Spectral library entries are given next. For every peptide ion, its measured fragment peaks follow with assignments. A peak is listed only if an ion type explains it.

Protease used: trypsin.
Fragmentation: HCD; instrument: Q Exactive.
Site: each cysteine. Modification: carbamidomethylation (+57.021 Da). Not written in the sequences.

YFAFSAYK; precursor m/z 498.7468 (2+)
136.08,9999 = Y immonium
120.08,5058 = F immonium
283.14,3225 = a2
310.18,1409 = y2
129.10,1378 = y1-H2O
686.35,1300 = y6
147.11,1058 = y1
84.08,803 = K-NH3 immonium
288.13,799 = internal-AFS-H2O
468.25,723 = y4
306.15,654 = internal-AFS
615.31,637 = y5
130.09,556 = y1-NH3
219.11,555 = internal-FA
833.42,493 = y7
191.12,469 = internal-FA-CO
381.21,448 = y3
311.14,425 = b2
235.11,272 = internal-FS
377.18,259 = internal-AFSA
207.11,216 = internal-FS-CO
292.17,162 = y2-H2O
Match probability: 0.99

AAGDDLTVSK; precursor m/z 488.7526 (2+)
115.09,9999 = a2
143.08,5473 = b2
86.10,3818 = L/I immonium
234.15,2978 = y2
834.42,2771 = y8
129.10,2162 = y1-H2O
147.11,1919 = y1
72.08,1844 = V immonium
434.26,1487 = y4
200.10,1327 = b3
84.08,1302 = K-NH3 immonium
777.40,1209 = y7
333.21,1194 = y3
215.14,1183 = internal-LT
547.35,1064 = y5
288.08,912 = internal-GDD
129.07,888 = internal-AG
101.07,803 = internal-AG-CO
229.12,803 = internal-DL
130.09,724 = y1-NH3
201.12,723 = internal-TV
197.13,687 = internal-LT-H2O
216.13,649 = y2-H2O
662.37,581 = y6
173.13,553 = internal-TV-CO
74.06,422 = T immonium
401.17,404 = internal-GDDL
359.12,339 = internal-AGDD
145.06,332 = internal-GD-CO
173.06,319 = internal-GD
Match probability: 0.99